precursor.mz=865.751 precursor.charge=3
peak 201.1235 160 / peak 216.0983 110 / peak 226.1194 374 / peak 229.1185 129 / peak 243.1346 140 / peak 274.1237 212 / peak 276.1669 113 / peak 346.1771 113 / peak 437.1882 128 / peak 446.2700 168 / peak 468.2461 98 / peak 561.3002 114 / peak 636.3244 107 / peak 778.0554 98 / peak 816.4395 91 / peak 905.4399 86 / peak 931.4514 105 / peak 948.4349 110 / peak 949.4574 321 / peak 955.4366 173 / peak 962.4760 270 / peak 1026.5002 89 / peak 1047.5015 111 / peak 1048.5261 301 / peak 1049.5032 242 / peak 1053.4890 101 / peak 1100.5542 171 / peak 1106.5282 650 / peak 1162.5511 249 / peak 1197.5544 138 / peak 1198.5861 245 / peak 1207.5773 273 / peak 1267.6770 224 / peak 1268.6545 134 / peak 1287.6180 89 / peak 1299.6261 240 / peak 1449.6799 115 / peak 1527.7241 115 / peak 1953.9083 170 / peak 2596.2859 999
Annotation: 276.17 (y2), 446.27 (y4), 561.30 (y5), 962.48 (y9), 1049.50 (y10), 1106.53 (y11), 1207.58 (y12), 1449.68 (y16), 216.10 (b2), 948.43 (b8), 1047.50 (b9), 1299.63 (b13-H2O)
Assignment: NTEEFDVLVVGGGATGSGC(cam)ALDAVTR 90%
Species: Danio rerio | Measured neutral mass: 2594.231 Da | Order not shown by the fragments: N1-T2, E3-L8, G11-A14, G18-L21, A23-V24, T25-R26

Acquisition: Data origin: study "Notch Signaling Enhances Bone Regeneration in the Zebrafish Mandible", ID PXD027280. Sample: Danio rerio. Recorded for this sample: material: regenerating mandible tissue. Enzymatic digestion was performed using trypsin. Recorded on Q Exactive HF. Where isotope peaks gave a fragment's charge, it was converted to its singly charged m/z.